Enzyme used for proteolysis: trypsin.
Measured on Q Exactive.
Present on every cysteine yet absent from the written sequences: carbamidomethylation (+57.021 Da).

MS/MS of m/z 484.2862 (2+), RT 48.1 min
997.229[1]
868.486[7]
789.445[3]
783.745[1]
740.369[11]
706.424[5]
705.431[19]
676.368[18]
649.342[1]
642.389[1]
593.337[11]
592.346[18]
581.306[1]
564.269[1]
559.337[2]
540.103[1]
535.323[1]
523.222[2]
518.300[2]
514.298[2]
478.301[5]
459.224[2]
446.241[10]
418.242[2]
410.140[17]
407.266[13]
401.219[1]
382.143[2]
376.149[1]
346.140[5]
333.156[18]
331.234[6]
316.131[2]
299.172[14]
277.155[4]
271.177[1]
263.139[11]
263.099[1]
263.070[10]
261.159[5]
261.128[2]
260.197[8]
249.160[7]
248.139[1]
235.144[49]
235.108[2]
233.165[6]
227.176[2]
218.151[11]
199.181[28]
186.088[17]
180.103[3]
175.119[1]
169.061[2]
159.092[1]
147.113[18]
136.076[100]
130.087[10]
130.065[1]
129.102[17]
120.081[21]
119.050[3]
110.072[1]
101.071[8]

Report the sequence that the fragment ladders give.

Precursor m/z 484.2862, charge 2+, neutral mass 966.558 Da.

y series, C-terminal end first, starting from the mass of water plus a proton (19.018):
y1 147.113: +128.095 = K
y2 260.197: +113.084 = L/I
y3 407.266: +147.069 = F
y4 535.323: +128.057 = Q
y5 592.346: +57.023 = G
y6 705.431: +113.085 = L/I
y7 868.486: +163.055 = Y
Difference between MH+ and the last y ion: 99.08 = V

Match = VYIGQFLK, mass (calc.) = 966.554 Da. The ladders do not distinguish L from I.

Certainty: 99%
Assignments:
147.113	y1 +K
260.197	y2 +L
407.266	y3 +F
535.323	y4 +Q
592.346	y5 +G
705.431	y6 +I
868.486	y7 +Y
263.139	b2 +VY
129.102	y1-H2O
130.087	y1-NH3
518.300	y4-NH3
235.144	a2
186.088	internal GQ
233.165	internal FL-CO
249.160	internal YI-CO
261.159	internal FL
277.155	internal YI
299.172	internal IGQ
333.156	internal GQF
446.241	internal IGQF
101.071	immonium Q
120.081	immonium F
136.076	immonium Y